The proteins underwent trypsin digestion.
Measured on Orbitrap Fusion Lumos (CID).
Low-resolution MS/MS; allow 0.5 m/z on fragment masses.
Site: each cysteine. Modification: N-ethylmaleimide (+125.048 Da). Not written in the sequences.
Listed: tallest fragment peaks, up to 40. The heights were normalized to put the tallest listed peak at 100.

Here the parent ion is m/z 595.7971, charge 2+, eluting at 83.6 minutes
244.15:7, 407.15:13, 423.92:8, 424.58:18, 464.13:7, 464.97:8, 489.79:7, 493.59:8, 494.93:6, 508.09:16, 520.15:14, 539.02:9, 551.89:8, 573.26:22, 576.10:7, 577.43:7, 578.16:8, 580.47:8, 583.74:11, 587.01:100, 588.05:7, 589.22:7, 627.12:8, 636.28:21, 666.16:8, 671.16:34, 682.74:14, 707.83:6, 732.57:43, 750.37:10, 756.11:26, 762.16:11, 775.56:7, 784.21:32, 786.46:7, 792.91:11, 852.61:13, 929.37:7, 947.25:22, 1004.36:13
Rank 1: WGYLYFVDK [almost certain]
Precursor mass error: -1.0 ppm
Bonds covered: 5 of 8
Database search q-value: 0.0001
Precursor neutral mass: 1189.580 Da
Stretches of unproven order: F6-K9
Peak assignments:
mz,ion
587.01,prec-H2O(2+)
671.16,y5
784.21,y6
947.25,y7
508.09,y4
520.15,b4
1004.36,y8
407.15,b3
493.59,y8-H2O(2+)